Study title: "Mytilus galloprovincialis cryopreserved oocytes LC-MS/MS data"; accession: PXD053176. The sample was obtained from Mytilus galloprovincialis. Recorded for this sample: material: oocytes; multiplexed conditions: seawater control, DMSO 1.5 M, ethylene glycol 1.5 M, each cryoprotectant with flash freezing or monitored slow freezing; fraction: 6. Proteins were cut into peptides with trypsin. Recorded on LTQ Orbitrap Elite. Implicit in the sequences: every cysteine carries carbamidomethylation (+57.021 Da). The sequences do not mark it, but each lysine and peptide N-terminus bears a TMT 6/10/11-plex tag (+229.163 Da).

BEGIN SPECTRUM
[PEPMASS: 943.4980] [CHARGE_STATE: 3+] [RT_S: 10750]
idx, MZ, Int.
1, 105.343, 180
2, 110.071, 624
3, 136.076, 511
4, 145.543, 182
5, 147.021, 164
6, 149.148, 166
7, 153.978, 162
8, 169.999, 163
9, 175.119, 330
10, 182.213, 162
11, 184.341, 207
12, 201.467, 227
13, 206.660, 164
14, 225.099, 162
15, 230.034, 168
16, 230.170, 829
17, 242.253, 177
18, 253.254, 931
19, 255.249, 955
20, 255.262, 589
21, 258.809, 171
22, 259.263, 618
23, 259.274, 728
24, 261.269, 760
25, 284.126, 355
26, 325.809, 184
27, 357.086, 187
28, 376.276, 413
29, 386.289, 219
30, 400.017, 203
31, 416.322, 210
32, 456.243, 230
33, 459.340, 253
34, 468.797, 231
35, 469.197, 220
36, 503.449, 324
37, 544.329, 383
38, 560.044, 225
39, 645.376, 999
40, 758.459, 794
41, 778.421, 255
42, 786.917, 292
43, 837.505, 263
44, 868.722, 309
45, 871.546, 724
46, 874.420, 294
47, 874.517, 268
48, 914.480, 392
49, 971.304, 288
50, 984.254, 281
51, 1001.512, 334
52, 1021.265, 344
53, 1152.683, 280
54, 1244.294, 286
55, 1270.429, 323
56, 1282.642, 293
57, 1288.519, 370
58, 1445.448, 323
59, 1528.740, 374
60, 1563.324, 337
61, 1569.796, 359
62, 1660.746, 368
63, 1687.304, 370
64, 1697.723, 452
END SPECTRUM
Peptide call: NTVTLLTGDGVGPELMSHVQEVFR
Reliability: strong, 90%
Mods: only the fixed ones
Precursor mass error: -0.7 ppm
Cleavages seen: 8 of 23
From protein: Isocitrate dehydrogenase [NAD] subunit, mitochondrial (MGAL_10B086639, A0A8B6GGV0)
Organism: Mytilus galloprovincialis
Interpreted peaks:
m/z 110.071: imm H
m/z 175.119: y1
m/z 230.170: cleaved tag
m/z 284.126: GPE internal
m/z 456.243: VQEV internal
m/z 544.329: b3
m/z 645.376: b4
m/z 758.459: b5
m/z 871.546: b6
m/z 914.480: y7
m/z 1001.512: y8
m/z 1528.740: y13